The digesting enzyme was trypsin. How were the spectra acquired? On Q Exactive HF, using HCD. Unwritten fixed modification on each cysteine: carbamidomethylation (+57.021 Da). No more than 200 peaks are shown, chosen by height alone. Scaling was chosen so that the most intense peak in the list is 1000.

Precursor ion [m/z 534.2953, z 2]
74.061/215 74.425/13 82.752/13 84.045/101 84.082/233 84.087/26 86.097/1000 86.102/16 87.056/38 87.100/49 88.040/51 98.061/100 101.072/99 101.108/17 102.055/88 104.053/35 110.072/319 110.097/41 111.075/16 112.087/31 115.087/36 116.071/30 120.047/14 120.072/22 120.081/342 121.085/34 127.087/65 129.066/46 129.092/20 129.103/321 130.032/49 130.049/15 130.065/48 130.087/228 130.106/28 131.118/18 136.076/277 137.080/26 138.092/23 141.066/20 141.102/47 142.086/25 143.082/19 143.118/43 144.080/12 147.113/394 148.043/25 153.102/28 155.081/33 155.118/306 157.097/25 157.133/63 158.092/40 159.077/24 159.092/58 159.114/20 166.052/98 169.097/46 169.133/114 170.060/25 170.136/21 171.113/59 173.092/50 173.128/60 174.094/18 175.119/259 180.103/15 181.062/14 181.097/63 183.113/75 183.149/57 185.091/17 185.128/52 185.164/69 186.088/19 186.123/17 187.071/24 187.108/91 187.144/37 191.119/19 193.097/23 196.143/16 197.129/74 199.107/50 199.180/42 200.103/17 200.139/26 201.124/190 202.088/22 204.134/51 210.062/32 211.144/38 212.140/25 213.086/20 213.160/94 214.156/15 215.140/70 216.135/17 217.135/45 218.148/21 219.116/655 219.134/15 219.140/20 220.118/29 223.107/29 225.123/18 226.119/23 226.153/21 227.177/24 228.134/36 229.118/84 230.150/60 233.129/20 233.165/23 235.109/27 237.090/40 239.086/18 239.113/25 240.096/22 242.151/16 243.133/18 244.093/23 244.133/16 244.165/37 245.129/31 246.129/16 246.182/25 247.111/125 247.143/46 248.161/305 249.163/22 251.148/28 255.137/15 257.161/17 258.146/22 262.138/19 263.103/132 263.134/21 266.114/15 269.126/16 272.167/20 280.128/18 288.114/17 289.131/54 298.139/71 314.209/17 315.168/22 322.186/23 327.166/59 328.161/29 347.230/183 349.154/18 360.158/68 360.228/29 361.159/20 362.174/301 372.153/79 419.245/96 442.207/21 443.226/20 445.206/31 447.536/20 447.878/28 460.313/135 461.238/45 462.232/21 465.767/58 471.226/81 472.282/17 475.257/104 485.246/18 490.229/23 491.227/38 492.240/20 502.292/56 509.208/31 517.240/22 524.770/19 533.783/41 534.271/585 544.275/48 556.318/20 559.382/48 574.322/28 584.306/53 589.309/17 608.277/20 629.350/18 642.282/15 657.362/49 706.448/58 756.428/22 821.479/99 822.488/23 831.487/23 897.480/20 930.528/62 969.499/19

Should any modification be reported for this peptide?
Yes. To report: oxidation on M1.

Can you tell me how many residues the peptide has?
Number of residues: 9.

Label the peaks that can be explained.
147.113 = y1; 248.161 = y2; 347.230 = y3; 460.313 = y4; 559.382 = y5; 706.448 = y6; 821.479 = y7; 247.111 = b2; 509.208 = b4; 608.277 = b5; 129.103 = y1-18; 130.087 = y1-17; 230.150 = y2-18; 183.113 = b2-64; 298.139 = b3-64; 445.206 = b4-64; 544.275 = b5-64; 657.362 = b6-64; 756.428 = b7-64; 120.047 = a1; 219.116 = a2; 502.292 = precursor-64(2+); 314.209 = IVT internal; 360.228 = FVI internal; 362.174 = VDF internal; 461.238 = VDFV internal; 475.257 = DFVI internal; 74.061 = T immonium; 84.082 = K-17 immonium; 86.097 = L/I immonium; 88.040 = D immonium; 101.108 = K immonium; 104.053 = M immonium; 120.081 = F immonium; 87.100 = L/I immonium M+1; 121.085 = F immonium M+1; 220.118 = a2 M+1; 249.163 = y2 M+1; 822.488 = y7 M+1

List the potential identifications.
M(ox)VDFVIVTK
Certainty: confident